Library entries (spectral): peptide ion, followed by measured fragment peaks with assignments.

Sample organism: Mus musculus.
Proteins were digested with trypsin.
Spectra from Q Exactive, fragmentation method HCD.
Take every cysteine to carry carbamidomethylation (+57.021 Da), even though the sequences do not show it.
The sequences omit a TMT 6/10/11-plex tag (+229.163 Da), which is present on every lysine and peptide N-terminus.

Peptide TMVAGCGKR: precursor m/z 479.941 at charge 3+
101.101	4	?
104.053	7	Imm-M
110.072	41	?
112.087	7	Imm-R-NH3
115.087	4	?
116.071	4	?
133.043	10	Imm-C(cam)
155.126	4	?
156.123	3	?
158.092	7	y1-NH3
159.133	4	?
173.150	9	?
175.119	25	y1
175.156	3	?
176.160	9	?
186.153	8	?
188.160	11	?
203.121	4	?
217.636	4	?
224.099	6	?
229.167	4	?
230.077	3	?
230.170	100	tag ion
247.197	4	?
248.181	77	?
257.171	4	?
280.220	6	?
294.218	6	?
295.203	4	y3++
301.208	5	?
303.223	9	a1
329.754	6	?
331.218	15	b1
366.705	5	y4-NH3++
367.229	5	?
376.276	31	?
409.770	9	?
415.250	4	?
415.286	4	?
423.767	5	?
429.302	5	?
430.292	4	?
432.313	3	?
433.297	9	?
434.263	5	a2
439.247	4	y6++
445.791	3	?
447.313	6	?
449.604	5	?
453.279	11	?
462.258	35	b2
465.932	4	?
474.270	3	?
488.782	3	y7++
496.304	3	?
513.334	8	?
514.318	4	?
520.330	8	?
529.367	8	?
533.332	6	a3
540.318	3	?
554.303	11	y8++
561.327	32	b3
572.372	10	y3-NH3
587.428	3	?
591.367	6	?
604.367	8	a4
604.826	8	?
631.832	5	?
632.335	5	int(GCGK)
632.364	12	b4
633.338	5	?
639.884	42	?
640.344	32	?
641.848	34	?
641.887	21	?
642.348	36	?
660.423	3	?
689.385	7	b5
732.401	4	y4-NH3
751.398	9	?
789.424	8	y5-NH3
803.496	15	?
805.508	10	?
806.449	4	y5
850.464	7	?
860.460	9	y6-NH3
877.487	10	y6
923.462	4	?
976.554	3	y7
1054.526	3	?
1110.547	4	?
1120.635	13	?
1121.554	9	?
1123.560	5	?
1125.553	5	?
1126.657	3	?
1127.579	11	?
1128.645	6	?
1129.568	10	?
ID confidence: very high, 99%